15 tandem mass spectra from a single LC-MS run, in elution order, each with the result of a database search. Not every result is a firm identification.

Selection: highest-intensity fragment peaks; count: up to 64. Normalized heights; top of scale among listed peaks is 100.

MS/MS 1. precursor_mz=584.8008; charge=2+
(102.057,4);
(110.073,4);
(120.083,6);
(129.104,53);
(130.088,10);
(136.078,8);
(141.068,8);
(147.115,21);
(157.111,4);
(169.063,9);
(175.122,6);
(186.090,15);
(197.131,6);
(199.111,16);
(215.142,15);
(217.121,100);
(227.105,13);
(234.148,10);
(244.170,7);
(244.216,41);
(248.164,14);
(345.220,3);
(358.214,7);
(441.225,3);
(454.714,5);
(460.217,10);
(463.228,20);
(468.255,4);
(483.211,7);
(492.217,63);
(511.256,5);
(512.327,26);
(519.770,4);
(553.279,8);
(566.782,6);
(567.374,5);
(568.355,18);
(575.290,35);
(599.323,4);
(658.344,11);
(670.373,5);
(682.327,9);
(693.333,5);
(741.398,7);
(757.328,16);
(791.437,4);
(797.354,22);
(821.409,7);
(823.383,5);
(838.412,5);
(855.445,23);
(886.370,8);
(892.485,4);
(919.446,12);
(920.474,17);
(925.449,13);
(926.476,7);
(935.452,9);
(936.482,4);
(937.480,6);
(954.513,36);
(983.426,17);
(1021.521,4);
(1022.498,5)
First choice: RLQMEYNSK
How sure: 99%
Other candidates: none close
Fragment ions: 102.057 -> E immonium, 129.104 -> y1-H2O+, 130.088 -> y1-NH3+, 136.078 -> Y immonium, 147.115 -> y1+, 217.121 -> y2-NH3+, 234.148 -> y2+, 511.256 -> y4+, 658.344 -> b5+, 821.409 -> b6+, 935.452 -> b7+

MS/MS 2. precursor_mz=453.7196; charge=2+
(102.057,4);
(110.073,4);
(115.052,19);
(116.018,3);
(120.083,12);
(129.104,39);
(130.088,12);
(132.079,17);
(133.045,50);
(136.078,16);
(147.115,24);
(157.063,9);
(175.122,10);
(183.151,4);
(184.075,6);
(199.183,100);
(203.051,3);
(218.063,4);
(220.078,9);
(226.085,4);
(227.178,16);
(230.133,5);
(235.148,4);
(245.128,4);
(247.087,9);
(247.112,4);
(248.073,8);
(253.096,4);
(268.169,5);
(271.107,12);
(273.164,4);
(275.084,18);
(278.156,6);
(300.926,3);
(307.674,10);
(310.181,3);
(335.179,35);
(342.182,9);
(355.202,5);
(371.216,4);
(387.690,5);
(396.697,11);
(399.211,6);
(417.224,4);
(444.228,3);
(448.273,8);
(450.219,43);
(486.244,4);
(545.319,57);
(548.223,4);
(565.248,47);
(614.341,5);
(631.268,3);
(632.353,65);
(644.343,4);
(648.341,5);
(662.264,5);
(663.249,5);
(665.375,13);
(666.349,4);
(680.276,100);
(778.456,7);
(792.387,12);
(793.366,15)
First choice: GGC[Carbamidomethyl]SPIGMK
How sure: 99%
Other candidates: none close
Fragment ions: 115.052 -> b2+, 129.104 -> y1-H2O+, 130.088 -> y1-NH3+, 133.045 -> C(cam) immonium, 147.115 -> y1+, 247.087 -> a3+, 268.169 -> int(PIG), 273.164 -> y5++, 275.084 -> b3+, 278.156 -> y2+, 307.674 -> y6-H2O++, 335.179 -> y3+, 355.202 -> int(SPIG), 387.690 -> y7-H2O++, 396.697 -> y7++, 399.211 -> int(PIGM), 545.319 -> y5+, 614.341 -> y6-H2O+, 632.353 -> y6+, 792.387 -> y7+

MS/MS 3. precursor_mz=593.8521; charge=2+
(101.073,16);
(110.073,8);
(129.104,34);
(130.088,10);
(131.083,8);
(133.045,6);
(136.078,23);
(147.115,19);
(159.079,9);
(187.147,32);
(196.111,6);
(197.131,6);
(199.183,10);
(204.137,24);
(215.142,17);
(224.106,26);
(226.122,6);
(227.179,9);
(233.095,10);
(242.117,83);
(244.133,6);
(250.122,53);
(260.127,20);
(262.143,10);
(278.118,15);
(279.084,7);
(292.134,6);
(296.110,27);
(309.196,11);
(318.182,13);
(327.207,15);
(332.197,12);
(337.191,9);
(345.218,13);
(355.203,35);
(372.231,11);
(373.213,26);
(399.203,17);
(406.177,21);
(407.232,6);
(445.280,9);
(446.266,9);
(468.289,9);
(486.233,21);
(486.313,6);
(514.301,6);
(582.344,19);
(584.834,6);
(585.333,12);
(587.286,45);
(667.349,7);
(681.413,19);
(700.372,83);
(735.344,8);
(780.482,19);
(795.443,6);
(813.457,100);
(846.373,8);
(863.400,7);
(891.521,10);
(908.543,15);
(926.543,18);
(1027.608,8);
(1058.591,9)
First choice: KDQGTILINGK
How sure: 90%
Other candidates: none close
Fragment ions: 101.073 -> Q immonium, 129.104 -> y1-H2O+, 130.088 -> y1-NH3+, 147.115 -> y1+, 204.137 -> y2+, 226.122 -> b2-H2O+, 244.133 -> b2+, 318.182 -> y3+, 585.333 -> prec-NH3++, 926.543 -> y9-NH3+, 1058.591 -> y10+

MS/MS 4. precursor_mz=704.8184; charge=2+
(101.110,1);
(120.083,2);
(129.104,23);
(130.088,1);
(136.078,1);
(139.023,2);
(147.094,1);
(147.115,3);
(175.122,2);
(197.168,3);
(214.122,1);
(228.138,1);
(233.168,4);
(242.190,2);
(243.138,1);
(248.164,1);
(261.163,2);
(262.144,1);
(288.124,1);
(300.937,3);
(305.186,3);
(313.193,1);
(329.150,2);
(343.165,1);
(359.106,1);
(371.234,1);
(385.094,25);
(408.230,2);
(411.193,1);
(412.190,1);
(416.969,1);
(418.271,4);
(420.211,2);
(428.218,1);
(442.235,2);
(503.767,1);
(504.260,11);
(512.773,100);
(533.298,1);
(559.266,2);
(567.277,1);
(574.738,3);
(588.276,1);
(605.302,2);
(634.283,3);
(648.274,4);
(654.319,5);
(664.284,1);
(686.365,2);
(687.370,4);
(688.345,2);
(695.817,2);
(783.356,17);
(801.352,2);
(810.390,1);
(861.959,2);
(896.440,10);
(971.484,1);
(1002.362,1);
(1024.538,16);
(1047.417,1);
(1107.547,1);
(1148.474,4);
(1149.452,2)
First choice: IFTDMHEDASDK
How sure: 90%
Other candidates: none close
Fragment ions: 101.110 -> K immonium, 120.083 -> F immonium, 129.104 -> y1-H2O+, 130.088 -> y1-NH3+, 147.115 -> y1+, 233.168 -> a2+, 261.163 -> b2+, 262.144 -> y2+, 420.211 -> y4+, 574.738 -> y10++, 648.274 -> y11++, 664.284 -> y6+, 695.817 -> prec-H2O++, 801.352 -> y7+, 1047.417 -> y9+, 1148.474 -> y10+

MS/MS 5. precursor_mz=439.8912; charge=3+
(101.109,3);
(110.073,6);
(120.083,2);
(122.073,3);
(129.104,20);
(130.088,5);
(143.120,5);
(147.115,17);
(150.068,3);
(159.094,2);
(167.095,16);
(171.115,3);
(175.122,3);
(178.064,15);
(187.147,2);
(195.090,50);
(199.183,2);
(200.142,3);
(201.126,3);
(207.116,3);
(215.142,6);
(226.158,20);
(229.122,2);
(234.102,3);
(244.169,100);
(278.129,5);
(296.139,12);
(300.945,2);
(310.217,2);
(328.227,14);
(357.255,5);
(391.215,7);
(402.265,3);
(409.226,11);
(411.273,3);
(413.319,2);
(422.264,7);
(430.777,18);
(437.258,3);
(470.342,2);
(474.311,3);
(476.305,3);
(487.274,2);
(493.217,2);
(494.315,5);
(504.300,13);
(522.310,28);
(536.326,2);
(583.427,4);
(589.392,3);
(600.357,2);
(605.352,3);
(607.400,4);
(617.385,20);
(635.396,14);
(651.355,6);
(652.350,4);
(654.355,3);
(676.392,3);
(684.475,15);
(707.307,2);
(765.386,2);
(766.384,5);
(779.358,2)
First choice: HSAC[Carbamidomethyl]SVAMTVVR
How sure: 90%
Other candidates: none close
Fragment ions: 110.073 -> H immonium, 175.122 -> y1+, 278.129 -> b3-H2O+, 296.139 -> b3+, 474.311 -> y4+, 605.352 -> y5+, 676.392 -> y6+

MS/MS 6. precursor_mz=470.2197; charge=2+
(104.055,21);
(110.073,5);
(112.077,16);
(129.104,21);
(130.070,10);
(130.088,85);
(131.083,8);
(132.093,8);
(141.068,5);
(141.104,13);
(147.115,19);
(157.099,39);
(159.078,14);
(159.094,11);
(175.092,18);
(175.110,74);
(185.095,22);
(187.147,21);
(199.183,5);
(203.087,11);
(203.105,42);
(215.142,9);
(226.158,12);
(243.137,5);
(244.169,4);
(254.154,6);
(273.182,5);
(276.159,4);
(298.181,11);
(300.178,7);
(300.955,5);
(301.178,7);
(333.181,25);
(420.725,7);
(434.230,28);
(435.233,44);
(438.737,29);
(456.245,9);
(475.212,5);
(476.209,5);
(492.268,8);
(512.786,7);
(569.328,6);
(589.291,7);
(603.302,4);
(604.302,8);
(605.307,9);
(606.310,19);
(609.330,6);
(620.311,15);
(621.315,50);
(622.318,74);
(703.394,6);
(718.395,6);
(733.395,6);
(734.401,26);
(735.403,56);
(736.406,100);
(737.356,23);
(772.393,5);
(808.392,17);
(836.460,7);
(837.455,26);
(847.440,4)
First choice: MAMNSMVR
How sure: 90%
Other candidates: none close
Fragment ions: 104.055 -> M immonium, 175.092 -> a2+, 203.087 -> b2+, 492.268 -> y4+, 589.291 -> y5-NH3+, 606.310 -> y5+, 737.356 -> y6+, 808.392 -> y7+

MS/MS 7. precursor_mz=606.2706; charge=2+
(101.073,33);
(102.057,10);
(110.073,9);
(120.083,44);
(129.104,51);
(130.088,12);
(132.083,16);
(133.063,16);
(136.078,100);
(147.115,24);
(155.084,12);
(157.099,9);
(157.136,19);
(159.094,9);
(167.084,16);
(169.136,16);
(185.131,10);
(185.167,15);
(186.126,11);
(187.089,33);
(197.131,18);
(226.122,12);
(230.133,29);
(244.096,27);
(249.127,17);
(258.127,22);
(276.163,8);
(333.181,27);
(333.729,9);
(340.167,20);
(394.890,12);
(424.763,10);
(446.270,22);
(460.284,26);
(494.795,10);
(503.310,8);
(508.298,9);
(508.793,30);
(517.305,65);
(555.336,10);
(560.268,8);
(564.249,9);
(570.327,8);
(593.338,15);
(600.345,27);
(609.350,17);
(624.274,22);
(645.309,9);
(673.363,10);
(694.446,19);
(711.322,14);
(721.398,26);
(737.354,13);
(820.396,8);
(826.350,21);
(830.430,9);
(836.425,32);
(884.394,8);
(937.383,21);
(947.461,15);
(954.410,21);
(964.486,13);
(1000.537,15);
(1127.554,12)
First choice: AWQDFC[Carbamidomethyl]QEK
How sure: 99%
Other candidates: none close
Fragment ions: 101.073 -> Q immonium, 102.057 -> E immonium, 120.083 -> F immonium, 129.104 -> y1-H2O+, 130.088 -> y1-NH3+, 147.115 -> y1+, 159.094 -> W immonium, 230.133 -> a2+, 258.127 -> b2+, 564.249 -> y4+, 711.322 -> y5+, 826.350 -> y6+, 937.383 -> y7-NH3+, 954.410 -> y7+
Likely also present: KC[Carbamidomethyl]NELGKPVITATQM[Oxidation]LDSM[Oxidation]QK (4+, m/z 606.81): 624.274 -> y5+, 645.309 -> b5+, 737.354 -> y6+, 830.430 -> b7+, 884.394 -> y7+

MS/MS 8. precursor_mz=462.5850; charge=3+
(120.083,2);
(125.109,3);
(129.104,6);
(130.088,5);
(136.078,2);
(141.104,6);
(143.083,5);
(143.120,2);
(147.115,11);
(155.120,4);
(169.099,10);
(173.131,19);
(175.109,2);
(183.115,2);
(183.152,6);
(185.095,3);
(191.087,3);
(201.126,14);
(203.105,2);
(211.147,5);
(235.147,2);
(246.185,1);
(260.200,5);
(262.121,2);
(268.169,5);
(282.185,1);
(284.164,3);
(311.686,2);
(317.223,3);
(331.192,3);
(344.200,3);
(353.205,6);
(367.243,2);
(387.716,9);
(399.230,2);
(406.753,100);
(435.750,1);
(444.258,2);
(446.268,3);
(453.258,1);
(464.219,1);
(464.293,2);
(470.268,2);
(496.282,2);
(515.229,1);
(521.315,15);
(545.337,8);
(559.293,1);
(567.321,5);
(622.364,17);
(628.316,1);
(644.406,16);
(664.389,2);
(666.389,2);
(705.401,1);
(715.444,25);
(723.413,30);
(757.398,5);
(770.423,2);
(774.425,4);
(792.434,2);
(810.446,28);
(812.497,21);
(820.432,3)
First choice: SMQGIVSQTIGHK
How sure: 60%
Other candidates: none close
Fragment ions: 130.088 -> y1-NH3+, 147.115 -> y1+, 191.087 -> a2+, 770.423 -> y7+

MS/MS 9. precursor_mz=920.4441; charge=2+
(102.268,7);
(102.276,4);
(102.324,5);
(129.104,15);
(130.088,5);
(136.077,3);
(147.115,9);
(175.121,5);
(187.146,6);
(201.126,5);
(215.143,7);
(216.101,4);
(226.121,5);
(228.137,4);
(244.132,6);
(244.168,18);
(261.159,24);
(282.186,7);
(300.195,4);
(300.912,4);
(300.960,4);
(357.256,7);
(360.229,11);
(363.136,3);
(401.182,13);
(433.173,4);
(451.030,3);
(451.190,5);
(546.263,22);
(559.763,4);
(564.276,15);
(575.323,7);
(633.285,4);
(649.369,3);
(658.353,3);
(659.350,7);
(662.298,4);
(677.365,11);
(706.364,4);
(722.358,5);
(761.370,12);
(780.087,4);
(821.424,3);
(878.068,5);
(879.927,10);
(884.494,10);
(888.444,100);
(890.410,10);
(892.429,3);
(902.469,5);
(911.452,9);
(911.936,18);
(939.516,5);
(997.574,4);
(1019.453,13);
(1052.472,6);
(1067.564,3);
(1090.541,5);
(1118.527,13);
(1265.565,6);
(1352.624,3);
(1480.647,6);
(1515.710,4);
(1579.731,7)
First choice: REDNFVEEVM[Oxidation]SQVNK
How sure: 99%
Other candidates: none close
Fragment ions: 129.104 -> y1-H2O+, 130.088 -> y1-NH3+, 147.115 -> y1+, 244.132 -> y2-NH3+, 261.159 -> y2+, 360.229 -> y3+, 363.136 -> int(M[Oxidation]SQ), 401.182 -> b3+, 559.763 -> b9++, 575.323 -> y5+, 633.285 -> b10++, 662.298 -> b5+, 722.358 -> y6+, 761.370 -> b6+, 821.424 -> y7+, 888.444 -> prec-CH4SO++, 890.410 -> b7+, 911.936 -> prec-NH3++, 1019.453 -> b8+, 1118.527 -> b9+, 1265.565 -> b10+, 1480.647 -> b12+, 1579.731 -> b13+

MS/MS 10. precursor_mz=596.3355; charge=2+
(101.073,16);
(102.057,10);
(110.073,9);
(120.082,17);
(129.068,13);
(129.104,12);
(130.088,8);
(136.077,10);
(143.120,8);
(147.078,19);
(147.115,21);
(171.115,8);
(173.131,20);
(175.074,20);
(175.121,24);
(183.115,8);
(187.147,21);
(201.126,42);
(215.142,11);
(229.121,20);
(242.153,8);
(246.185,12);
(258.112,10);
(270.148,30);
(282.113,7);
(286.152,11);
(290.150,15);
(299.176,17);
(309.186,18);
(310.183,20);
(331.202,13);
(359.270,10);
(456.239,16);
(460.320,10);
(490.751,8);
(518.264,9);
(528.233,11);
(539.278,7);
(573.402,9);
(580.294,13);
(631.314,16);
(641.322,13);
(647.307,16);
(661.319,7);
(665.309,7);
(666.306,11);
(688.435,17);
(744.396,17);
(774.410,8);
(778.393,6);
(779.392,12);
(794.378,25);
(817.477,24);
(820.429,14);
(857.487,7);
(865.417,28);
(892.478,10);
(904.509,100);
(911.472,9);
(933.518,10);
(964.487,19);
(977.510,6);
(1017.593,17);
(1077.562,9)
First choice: SSISEDLTIVK
How sure: 99%
Other candidates: none close
Fragment ions: 102.057 -> E immonium, 129.104 -> y1-H2O+, 130.088 -> y1-NH3+, 147.078 -> a2+, 147.115 -> y1+, 175.074 -> b2+, 246.185 -> y2+, 270.148 -> b3-H2O+, 359.270 -> y3+, 460.320 -> y4+, 573.402 -> y5+, 688.435 -> y6+, 817.477 -> y7+, 904.509 -> y8+, 1017.593 -> y9+
Likely also present: EVVAFEIDDR (2+, m/z 596.80): 175.121 -> y1+, 229.121 -> b2+, 290.150 -> y2+, 518.264 -> y4+, 647.307 -> y5+, 794.378 -> y6+, 865.417 -> y7+, 964.487 -> y8+

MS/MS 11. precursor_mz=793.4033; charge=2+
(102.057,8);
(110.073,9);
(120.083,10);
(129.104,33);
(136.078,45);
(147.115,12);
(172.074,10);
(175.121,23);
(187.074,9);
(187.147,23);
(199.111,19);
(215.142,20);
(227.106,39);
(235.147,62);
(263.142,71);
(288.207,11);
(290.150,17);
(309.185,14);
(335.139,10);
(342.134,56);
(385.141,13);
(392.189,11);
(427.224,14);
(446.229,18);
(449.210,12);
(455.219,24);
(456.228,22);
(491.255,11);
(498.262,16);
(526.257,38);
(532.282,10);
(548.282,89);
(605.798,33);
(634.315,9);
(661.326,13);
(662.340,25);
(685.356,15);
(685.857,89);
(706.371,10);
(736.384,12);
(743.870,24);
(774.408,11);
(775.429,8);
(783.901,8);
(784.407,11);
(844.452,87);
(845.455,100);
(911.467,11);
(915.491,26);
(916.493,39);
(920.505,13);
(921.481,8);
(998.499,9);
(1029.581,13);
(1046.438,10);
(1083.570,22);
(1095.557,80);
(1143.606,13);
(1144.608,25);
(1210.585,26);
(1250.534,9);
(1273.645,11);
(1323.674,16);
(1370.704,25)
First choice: VYIDPSHLELEDR
How sure: 90%
Other candidates: none close
Fragment ions: 102.057 -> E immonium, 110.073 -> H immonium, 136.078 -> Y immonium, 175.121 -> y1+, 235.147 -> a2+, 263.142 -> b2+, 290.150 -> y2+, 392.189 -> int(YID), 491.255 -> b4+, 532.282 -> y4+, 548.282 -> y9++, 605.798 -> y10++, 661.326 -> y5+, 662.340 -> y11++, 743.870 -> y12++, 774.408 -> y6+, 784.407 -> prec-H2O++, 911.467 -> y7+, 998.499 -> y8+, 1095.557 -> y9+, 1210.585 -> y10+, 1323.674 -> y11+
Likely also present: ITPEDLAPITEQEK (2+, m/z 792.43): 147.115 -> y1+, 215.142 -> b2+, 634.315 -> y5+, 844.452 -> y7+, 915.491 -> y8+, 1143.606 -> y10+

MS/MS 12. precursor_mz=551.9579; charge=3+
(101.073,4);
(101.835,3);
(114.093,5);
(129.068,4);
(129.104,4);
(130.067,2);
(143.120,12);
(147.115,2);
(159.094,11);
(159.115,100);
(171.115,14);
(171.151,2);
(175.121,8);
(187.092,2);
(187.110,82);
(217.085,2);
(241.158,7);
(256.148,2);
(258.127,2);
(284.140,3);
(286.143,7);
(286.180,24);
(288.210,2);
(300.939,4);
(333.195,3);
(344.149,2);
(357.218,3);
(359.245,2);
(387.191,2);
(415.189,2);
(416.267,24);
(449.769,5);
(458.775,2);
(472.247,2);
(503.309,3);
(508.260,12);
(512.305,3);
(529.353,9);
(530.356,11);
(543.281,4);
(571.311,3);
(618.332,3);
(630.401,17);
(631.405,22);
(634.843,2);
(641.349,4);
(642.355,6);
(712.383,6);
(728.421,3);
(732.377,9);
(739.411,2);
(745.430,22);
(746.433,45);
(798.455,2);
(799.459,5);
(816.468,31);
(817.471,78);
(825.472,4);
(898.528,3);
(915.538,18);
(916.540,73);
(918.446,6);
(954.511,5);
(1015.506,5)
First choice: GAAWNSIEIAESLHR
How sure: 90%
Other candidates: none close
Fragment ions: 101.073 -> a2+, 129.068 -> b2+, 159.094 -> W immonium, 175.121 -> y1+, 512.305 -> y4+, 634.843 -> y11++, 641.349 -> y5+, 712.383 -> y6+, 825.472 -> y7+, 954.511 -> y8+
Likely also present: SVVADTLGALR (2+, m/z 551.32): 187.110 -> b2+, 286.180 -> b3+, 357.218 -> b4+, 359.245 -> y3+, 416.267 -> y4+, 472.247 -> b5+, 529.353 -> y5+, 630.401 -> y6+, 745.430 -> y7+, 816.468 -> y8+, 915.538 -> y9+

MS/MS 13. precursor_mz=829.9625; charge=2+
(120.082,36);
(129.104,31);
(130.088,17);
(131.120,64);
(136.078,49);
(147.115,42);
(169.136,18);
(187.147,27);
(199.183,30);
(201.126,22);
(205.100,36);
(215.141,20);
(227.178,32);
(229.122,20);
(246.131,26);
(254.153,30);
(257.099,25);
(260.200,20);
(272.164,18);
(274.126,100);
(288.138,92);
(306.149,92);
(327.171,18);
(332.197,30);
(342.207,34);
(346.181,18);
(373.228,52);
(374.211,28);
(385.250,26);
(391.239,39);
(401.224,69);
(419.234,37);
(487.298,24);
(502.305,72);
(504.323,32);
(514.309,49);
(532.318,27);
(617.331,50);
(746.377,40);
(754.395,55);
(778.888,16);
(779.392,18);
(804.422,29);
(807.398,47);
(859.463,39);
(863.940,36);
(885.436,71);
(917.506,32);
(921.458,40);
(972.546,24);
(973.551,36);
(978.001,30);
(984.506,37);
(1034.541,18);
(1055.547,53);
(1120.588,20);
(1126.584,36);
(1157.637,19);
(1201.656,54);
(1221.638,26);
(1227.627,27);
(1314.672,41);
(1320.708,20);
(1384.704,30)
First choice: VGSTIGNLIEEAQLSK
How sure: 90%
Other candidates: none close
Fragment ions: 129.104 -> a2+, 130.088 -> y1-NH3+, 147.115 -> y1+, 327.171 -> b4-H2O+, 804.422 -> y7+, 917.506 -> y8+, 1201.656 -> y11+

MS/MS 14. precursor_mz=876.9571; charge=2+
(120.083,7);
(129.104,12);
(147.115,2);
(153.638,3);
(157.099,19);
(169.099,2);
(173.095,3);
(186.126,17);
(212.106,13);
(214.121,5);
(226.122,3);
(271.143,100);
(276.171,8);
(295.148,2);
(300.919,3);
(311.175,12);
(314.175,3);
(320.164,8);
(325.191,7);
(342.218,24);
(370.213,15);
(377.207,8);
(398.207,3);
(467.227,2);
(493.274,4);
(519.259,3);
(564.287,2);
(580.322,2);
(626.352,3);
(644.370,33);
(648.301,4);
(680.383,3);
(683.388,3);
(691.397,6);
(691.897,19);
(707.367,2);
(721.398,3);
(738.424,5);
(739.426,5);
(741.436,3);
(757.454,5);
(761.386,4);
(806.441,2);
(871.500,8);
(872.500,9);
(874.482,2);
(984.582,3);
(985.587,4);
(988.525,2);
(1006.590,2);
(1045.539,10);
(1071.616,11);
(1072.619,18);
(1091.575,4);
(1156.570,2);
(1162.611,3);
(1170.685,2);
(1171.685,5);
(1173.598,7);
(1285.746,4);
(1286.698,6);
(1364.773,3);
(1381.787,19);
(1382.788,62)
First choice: TAFFLQGNLIEAGDTR
How sure: 90%
Other candidates: none close
Fragment ions: 120.083 -> F immonium, 173.095 -> b2+, 276.171 -> y2+, 320.164 -> b3+, 467.227 -> b4+, 519.259 -> y5+, 580.322 -> b5+, 648.301 -> y6+, 761.386 -> y7+, 874.482 -> y8+, 988.525 -> y9+, 1045.539 -> y10+, 1156.570 -> y11-NH3+, 1173.598 -> y11+, 1286.698 -> y12+
Likely also present: GVNVPNVSINLPGITEK (2+, m/z 876.00): 147.115 -> y1+, 157.099 -> b2+, 271.143 -> b3+, 370.213 -> b4+, 377.207 -> y3+, 644.370 -> y6+, 680.383 -> b7+, 757.454 -> y7+, 871.500 -> y8+, 984.582 -> y9+, 1071.616 -> y10+, 1170.685 -> y11+, 1381.787 -> y13+

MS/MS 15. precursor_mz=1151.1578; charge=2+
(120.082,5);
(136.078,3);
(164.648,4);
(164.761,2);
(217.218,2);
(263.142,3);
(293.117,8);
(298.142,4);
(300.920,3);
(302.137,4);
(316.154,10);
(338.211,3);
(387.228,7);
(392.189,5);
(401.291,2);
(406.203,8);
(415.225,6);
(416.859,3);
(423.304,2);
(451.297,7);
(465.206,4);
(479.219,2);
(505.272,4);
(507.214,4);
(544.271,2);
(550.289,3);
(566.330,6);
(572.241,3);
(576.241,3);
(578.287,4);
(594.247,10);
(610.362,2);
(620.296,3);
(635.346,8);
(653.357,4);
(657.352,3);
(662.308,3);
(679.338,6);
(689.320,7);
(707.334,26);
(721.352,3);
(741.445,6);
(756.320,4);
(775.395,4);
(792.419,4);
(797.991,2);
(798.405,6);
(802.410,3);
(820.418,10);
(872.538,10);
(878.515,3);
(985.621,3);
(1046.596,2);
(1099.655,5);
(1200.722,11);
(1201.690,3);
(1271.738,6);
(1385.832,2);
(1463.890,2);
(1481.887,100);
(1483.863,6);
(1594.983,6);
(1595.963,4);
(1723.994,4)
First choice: LSDVYEIPLATNIGTAEILLR
How sure: 90%
Other candidates: none close
Fragment ions: 136.078 -> Y immonium, 263.142 -> int(VY), 293.117 -> int(YE), 298.142 -> b3-H2O+, 302.137 -> int(SDV), 316.154 -> b3+, 387.228 -> a4+, 392.189 -> int(VYE), 401.291 -> y3+, 406.203 -> int(YEI), 415.225 -> b4+, 465.206 -> int(SDVY), 505.272 -> int(VYEI), 507.214 -> int(DVYE), 578.287 -> b5+, 610.362 -> int(PLATNI), 679.338 -> a6+, 689.320 -> b6-H2O+, 707.334 -> b6+, 741.445 -> y14++, 792.419 -> a7+, 797.991 -> y15++, 802.410 -> b7-H2O+, 820.418 -> b7+, 872.538 -> y8+, 985.621 -> y9+, 1099.655 -> y10+, 1200.722 -> y11+, 1271.738 -> y12+, 1463.890 -> y14-H2O+, 1481.887 -> y14+, 1594.983 -> y15+, 1723.994 -> y16+

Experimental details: Experimental condition: material: bacterial cells; medium: meat simulation medium; time: exponential growth phase. The protein sample was treated with trypsin for digestion. MS/MS on Q Exactive HF-X, fragmentation by HCD.